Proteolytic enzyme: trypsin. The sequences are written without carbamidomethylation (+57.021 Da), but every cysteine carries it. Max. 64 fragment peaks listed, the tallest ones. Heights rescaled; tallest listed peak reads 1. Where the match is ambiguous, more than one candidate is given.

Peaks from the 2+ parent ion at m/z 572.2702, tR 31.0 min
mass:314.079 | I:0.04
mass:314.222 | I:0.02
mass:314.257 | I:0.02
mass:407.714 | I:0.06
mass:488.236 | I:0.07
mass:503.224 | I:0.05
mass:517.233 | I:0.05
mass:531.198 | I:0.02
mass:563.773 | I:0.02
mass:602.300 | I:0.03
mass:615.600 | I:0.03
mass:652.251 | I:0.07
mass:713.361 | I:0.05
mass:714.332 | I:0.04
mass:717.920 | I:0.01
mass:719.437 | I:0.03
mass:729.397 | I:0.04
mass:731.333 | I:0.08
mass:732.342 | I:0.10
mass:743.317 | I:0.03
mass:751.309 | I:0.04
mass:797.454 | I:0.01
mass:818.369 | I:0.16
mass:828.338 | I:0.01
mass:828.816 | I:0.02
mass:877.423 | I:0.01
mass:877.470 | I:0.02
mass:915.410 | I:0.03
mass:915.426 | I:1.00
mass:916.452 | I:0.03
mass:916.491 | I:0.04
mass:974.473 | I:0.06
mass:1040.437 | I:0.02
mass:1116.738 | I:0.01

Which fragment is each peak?
503.224 is y3, 602.300 is y4, 731.333 is y5, 818.369 is y6, 915.426 is y7

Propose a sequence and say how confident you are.
LDPSEVY(ph)LK
Reliability: firm